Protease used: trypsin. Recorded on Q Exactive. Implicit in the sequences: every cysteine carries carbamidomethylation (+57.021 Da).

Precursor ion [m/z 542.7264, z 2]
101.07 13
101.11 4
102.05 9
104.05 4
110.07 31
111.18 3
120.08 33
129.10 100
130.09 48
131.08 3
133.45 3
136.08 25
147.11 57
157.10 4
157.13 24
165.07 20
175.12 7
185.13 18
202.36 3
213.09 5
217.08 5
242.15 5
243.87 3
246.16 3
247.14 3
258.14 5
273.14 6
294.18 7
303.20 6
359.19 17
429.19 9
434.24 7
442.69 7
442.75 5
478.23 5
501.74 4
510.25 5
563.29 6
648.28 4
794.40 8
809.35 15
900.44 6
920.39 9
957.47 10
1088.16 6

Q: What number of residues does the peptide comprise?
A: Residues: 9.

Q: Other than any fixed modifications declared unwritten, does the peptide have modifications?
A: Modified: yes (oxidation on M1).

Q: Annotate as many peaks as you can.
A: 101.07 = imm(Q); 101.11 = imm(K); 102.05 = imm(E); 104.05 = imm(M); 129.10 = y(1)-H2O; 130.09 = y(1)-NH3; 147.11 = y(1); 303.20 = y(3); 434.24 = y(4); 563.29 = y(5); 809.35 = y(7); 920.39 = y(8)-NH3

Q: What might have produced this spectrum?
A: M[Oxidation]QDMEMGVK 99%

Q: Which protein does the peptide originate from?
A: Tetratricopeptide repeat protein (HMPREF9195_01598, A0AA87NR04, Treponema medium), residues 31 to 39.

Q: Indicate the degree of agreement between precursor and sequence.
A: Calculated m/z 542.7272 implies an error of -1.5 ppm.

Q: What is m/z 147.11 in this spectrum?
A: That peak, m/z 147.11, is y(1): the last residue (K), charge 1+.

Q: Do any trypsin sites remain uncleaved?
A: It has none.